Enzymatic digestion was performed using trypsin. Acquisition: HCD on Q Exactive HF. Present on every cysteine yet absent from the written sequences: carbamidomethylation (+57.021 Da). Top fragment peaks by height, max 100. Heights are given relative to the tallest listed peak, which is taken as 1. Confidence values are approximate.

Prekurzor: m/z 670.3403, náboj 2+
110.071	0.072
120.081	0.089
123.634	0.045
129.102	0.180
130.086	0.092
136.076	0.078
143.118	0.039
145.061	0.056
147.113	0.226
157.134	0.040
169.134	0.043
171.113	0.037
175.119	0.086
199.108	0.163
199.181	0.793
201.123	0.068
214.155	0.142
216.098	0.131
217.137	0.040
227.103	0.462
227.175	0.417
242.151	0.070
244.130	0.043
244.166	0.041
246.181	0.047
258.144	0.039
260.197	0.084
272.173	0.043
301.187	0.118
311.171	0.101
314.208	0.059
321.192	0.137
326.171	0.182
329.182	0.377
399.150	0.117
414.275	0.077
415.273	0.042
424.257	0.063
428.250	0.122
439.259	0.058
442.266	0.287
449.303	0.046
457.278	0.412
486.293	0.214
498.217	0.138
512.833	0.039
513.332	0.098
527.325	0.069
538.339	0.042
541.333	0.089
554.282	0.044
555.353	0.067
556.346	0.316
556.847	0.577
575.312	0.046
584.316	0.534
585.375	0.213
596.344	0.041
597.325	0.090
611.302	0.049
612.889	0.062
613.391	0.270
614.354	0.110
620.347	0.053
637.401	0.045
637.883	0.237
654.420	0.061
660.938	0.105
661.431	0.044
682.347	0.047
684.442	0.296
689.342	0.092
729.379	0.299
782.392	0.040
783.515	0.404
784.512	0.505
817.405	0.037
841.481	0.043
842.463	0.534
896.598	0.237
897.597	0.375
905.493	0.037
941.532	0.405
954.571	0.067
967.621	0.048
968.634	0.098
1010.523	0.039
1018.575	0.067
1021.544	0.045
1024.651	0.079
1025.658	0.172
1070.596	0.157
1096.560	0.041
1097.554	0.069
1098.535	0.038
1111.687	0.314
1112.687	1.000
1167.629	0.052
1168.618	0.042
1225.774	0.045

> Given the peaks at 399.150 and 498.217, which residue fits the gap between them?
The gap comes to 99.067. The residue that fits is valine (V), residue mass 99.068.

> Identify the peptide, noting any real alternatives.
{"GDPEVLDQPELK": 0.99}

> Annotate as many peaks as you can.
129.102 is y1-H2O, 130.086 is y1-NH3, 145.061 is a2, 147.113 is y1, 260.197 is y2, 326.171 is internal PEV, 399.150 is b4, 486.293 is y4, 498.217 is b5, 554.282 is internal PEVLD, 575.312 is y10-H2O++, 584.316 is y10++, 596.344 is y5-H2O, 597.325 is y5-NH3, 611.302 is b6, 614.354 is y5, 729.379 is y6, 842.463 is y7, 941.532 is y8, 1167.629 is y10

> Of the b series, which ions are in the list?
b4, b5 and b6.

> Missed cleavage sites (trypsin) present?
Zero.